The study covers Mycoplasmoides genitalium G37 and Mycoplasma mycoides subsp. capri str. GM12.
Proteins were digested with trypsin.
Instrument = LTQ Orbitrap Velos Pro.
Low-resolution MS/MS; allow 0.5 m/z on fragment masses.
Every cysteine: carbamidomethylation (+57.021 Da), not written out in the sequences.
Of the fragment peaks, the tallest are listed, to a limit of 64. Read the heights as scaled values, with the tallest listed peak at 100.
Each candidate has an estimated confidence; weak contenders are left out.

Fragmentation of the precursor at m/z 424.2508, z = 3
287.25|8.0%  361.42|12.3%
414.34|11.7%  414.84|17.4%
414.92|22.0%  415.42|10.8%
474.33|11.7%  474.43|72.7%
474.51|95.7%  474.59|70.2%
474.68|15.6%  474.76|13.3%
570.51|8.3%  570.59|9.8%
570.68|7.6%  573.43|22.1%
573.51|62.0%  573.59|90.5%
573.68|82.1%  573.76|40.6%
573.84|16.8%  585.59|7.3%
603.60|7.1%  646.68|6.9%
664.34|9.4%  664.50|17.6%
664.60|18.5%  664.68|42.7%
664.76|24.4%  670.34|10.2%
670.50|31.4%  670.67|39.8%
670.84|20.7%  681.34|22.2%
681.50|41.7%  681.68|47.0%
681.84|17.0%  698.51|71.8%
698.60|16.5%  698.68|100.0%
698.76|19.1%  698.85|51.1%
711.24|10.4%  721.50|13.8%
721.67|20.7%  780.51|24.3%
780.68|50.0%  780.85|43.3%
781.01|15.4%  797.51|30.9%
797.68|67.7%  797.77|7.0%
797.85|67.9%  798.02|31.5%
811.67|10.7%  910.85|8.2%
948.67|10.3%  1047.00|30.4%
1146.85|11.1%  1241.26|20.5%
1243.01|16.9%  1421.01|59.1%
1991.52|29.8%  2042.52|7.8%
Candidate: VKENNLVIVDK
Est. probability: 0.90
PTMs: none
Chemical formula: C56H99N15O18
Matched intensity: 20%
Backbone bonds with an ion: 4 of 10
Source protein: Large ribosomal subunit protein uL4 (rplD, P61065)
Residues: 118-128
Residues the ladder does not order: V1-N5, V9-K11
Fragment matches: 287.25 y5++ | 361.42 y3 | 474.51 y4 | 573.59 y5 | 585.59 b5 | 698.68 b6 | 797.85 b7 | 910.85 b8